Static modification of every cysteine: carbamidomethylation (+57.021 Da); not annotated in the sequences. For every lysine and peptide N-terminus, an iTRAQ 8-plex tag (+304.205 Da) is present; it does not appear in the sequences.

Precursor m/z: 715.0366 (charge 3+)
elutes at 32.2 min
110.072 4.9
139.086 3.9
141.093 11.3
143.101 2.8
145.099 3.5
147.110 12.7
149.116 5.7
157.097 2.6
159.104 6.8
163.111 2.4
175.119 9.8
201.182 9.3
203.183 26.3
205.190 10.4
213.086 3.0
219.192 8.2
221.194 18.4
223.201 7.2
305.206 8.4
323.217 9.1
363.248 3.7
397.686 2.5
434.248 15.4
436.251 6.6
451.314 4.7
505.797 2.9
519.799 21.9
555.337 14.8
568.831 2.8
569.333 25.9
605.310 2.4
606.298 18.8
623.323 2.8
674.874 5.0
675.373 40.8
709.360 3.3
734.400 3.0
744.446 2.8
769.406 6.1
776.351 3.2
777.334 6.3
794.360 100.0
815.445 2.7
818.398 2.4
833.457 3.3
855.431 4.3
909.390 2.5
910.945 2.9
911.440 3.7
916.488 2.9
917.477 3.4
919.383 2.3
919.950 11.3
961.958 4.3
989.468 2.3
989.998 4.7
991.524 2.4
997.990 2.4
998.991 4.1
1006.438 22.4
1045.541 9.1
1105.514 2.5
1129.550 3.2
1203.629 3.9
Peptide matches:
  EGDKVPDPTNCFR [99%]
Molecular formula: C78[13C]14H147N25[15N]2O29S
Share of listed intensity explained: 52%
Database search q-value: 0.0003
Observed mass: 2142.088 Da
Assignments: 794.360 [y6], 675.373 [b7^2], 569.333 [b5^2], 1006.438 [y8], 519.799 [b4^2], 606.298 [b3], 434.248 [b1], 175.119 [y1], 777.334 [y6-17], 769.406 [y10^2], 855.431 [y12^2], 709.360 [precursor-17^3], 776.351 [y6-18], 213.086 [int PD], 397.686 [y6^2], 1105.514 [y9], 909.390 [y7], 818.398 [y11-17^2]

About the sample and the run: Source species: Penaeus vannamei. Sample conditions: material: hepatopancreas; treatment: white spot syndrome virus infection; time: 12 h post infection. Proteolysis was carried out with trypsin. Instrument: Q Exactive HF.